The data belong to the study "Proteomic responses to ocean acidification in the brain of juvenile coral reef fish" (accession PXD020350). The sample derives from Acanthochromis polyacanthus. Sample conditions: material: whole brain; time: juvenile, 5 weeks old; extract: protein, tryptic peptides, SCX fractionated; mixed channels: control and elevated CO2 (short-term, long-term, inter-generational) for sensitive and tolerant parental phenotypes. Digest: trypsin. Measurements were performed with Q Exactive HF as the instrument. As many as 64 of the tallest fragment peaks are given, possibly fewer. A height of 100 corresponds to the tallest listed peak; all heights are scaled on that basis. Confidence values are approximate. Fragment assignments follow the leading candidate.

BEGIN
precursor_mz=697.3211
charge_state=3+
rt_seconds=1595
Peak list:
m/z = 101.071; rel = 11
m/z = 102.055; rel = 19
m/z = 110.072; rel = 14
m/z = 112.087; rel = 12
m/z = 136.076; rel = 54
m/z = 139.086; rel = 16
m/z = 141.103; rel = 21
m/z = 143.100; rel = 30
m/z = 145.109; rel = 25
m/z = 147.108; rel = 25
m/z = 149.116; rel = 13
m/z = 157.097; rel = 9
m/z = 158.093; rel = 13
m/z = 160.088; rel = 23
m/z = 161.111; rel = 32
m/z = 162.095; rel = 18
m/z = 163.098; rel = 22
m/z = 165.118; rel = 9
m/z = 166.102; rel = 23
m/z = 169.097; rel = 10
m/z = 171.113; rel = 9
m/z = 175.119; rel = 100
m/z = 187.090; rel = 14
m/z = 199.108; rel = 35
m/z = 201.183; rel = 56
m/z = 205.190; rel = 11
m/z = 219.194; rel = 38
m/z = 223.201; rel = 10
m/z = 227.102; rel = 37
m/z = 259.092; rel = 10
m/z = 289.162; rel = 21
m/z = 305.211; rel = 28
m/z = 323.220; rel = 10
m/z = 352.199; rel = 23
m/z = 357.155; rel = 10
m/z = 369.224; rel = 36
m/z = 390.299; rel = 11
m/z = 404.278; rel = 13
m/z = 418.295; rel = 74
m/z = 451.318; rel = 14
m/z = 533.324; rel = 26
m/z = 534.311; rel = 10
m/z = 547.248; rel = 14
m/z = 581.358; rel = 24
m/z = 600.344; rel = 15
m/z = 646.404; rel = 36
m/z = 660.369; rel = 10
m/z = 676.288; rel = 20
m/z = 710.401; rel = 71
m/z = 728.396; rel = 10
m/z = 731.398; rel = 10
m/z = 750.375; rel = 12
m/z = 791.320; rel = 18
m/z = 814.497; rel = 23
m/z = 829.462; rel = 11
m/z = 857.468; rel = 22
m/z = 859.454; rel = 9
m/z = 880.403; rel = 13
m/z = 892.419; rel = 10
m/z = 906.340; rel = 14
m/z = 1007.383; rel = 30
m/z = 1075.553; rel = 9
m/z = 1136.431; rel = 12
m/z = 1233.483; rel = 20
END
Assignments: [(102.055, "Imm-E"), (112.087, "Imm-R-NH3"), (136.076, "Imm-Y"), (158.093, "y1-NH3"), (175.119, "y1"), (289.162, "y2"), (305.211, "tag ion"), (390.299, "a1"), (418.295, "b1"), (547.248, "y4"), (581.358, "b2"), (676.288, "y5"), (710.401, "b3"), (791.320, "y6"), (857.468, "b4"), (906.340, "y7"), (1007.383, "y8"), (1136.431, "y9"), (1233.483, "y10")]
Suggested sequence: (itraq8)-IYEFPETDDEEENR
Match probability: 99%
Modifications: an iTRAQ 8-plex tag on the N-terminus | Calculated monoisotopic mass: 2088.9431 Da | Mass error: -0.8 ppm | Share of listed intensity explained: 41% | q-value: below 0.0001 | Precursor neutral mass: 2088.941 Da | Stretches of unproven order: none